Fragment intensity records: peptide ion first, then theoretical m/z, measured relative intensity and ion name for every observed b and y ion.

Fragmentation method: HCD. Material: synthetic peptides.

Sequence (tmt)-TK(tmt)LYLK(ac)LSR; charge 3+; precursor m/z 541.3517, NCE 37
175.119 [36%] y(1)
262.151 [5%] y(2)
331.218 [5%] b(1)
344.742 [18%] b(2)(2+)
375.235 [7%] y(3)
401.284 [23%] b(3)(2+)
482.815 [42%] b(4)(2+)
539.357 [47%] b(5)(2+)
545.341 [15%] y(4)
624.410 [100%] b(6)(2+)
646.419 [17%] y(8)(2+)
658.425 [15%] y(5)
680.952 [28%] b(7)(2+)
688.476 [2%] b(2)
724.468 [26%] b(8)(2+)
821.488 [13%] y(6)
934.572 [10%] y(7)
964.623 [2%] b(4)
1077.707 [3%] b(5)

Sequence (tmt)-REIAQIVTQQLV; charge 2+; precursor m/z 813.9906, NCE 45
118.086 [14%] y(1)
231.170 [11%] y(2)
359.229 [5%] y(3)
386.271 [20%] b(1)
470.793 [80%] b(6)(2+)
515.314 [16%] b(2)
520.327 [39%] b(7)(2+)
570.851 [11%] b(8)(2+)
628.398 [11%] b(3)
634.880 [7%] b(9)(2+)
699.435 [32%] b(4)
800.488 [7%] y(7)
827.494 [100%] b(5)
940.578 [30%] b(6)
1039.646 [11%] b(7)
1140.694 [7%] b(8)
1268.752 [5%] b(9)

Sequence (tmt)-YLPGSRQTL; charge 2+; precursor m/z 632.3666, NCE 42
132.102 [13%] y(1)
233.150 [7%] y(2)
393.234 [100%] b(1)
452.266 [17%] b(6)(2+)
506.318 [90%] b(2)
517.309 [3%] y(4)
566.819 [2%] b(8)(2+)
603.370 [2%] b(3)
604.341 [2%] y(5)
660.392 [19%] b(4)
747.424 [13%] b(5)
758.416 [51%] y(7)
871.500 [17%] y(8)

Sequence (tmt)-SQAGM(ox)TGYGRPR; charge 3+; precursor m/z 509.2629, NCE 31
175.119 [13%] y(1)
243.151 [5%] y(4)(2+)
272.172 [27%] y(2)
317.202 [8%] b(1)
324.682 [5%] y(5)(2+)
353.193 [46%] y(6)(2+)
403.717 [26%] y(7)(2+)
445.261 [31%] b(2)
477.235 [5%] y(8)(2+)
485.294 [19%] y(4)
505.745 [4%] y(9)(2+)
516.298 [26%] b(3)
541.264 [4%] y(10)(2+)
573.319 [100%] b(4)
605.293 [6%] y(11)(2+)
627.809 [15%] b(10)(2+)
648.358 [12%] y(5)
676.335 [11%] b(11)(2+)
705.379 [26%] y(6)
720.355 [16%] b(5)
806.427 [15%] y(7)
821.402 [3%] b(6)
878.424 [7%] b(7)